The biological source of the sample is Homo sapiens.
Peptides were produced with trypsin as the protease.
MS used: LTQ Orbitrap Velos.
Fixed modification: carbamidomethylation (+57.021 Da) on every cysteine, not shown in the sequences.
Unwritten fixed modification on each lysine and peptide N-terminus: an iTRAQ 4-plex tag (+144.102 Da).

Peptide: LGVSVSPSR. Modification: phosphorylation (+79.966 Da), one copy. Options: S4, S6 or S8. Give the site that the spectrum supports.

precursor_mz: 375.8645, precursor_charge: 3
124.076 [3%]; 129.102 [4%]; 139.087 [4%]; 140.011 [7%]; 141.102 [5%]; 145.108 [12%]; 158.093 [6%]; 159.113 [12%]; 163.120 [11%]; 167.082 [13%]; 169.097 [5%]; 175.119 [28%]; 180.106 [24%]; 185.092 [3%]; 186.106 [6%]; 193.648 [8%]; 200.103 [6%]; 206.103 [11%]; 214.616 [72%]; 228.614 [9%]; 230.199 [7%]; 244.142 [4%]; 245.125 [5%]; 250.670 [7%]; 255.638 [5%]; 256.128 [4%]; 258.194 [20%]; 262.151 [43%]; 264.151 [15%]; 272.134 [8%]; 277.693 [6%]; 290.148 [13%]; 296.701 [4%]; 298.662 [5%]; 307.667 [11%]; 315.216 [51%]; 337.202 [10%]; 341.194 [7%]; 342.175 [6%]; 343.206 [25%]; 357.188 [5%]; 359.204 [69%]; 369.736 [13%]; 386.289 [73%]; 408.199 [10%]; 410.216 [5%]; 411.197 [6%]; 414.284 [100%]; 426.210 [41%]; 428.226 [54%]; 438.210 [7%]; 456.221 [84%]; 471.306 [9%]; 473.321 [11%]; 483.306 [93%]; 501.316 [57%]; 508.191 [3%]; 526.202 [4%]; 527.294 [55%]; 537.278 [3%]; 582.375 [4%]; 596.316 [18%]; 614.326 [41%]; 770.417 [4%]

It is S6, and not S4, that fits b_4 at 501.316 and y_4 at 526.202. ion(s): y_3++ at 180.106, y_2 at 262.151 and y_3 at 359.204 | fits: S6 | does not fit: S8. The site is S6: LGVSVS[+79.9663]PSR.

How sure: 0.99
Explained peaks: 414.284: b_3, 483.306: b_4-H2O, 386.289: a_3, 214.616: y_4-H3PO4++, 359.204: y_3, 501.316: b_4, 527.294: y_5-H3PO4, 428.226: y_4-H3PO4, 315.216: b_2, 262.151: y_2, 614.326: y_6-H3PO4, 175.119: y_1, 343.206: p-H3PO4+++, 180.106: y_3++, 258.194: b_1, 264.151: y_5-H3PO4++, 167.082: internal PS-H2O, 145.108: cleaved tag, 307.667: y_6-H3PO4++, 473.321: a_4, 341.194: y_3-H2O, 230.199: a_1, 158.093: y_1-NH3, 342.175: y_3-NH3, 245.125: y_2-NH3, 770.417: y_8-H3PO4, 582.375: b_5-H2O, 526.202: y_4, 244.142: y_2-H2O, 508.191: y_4-H2O, 185.092: internal PS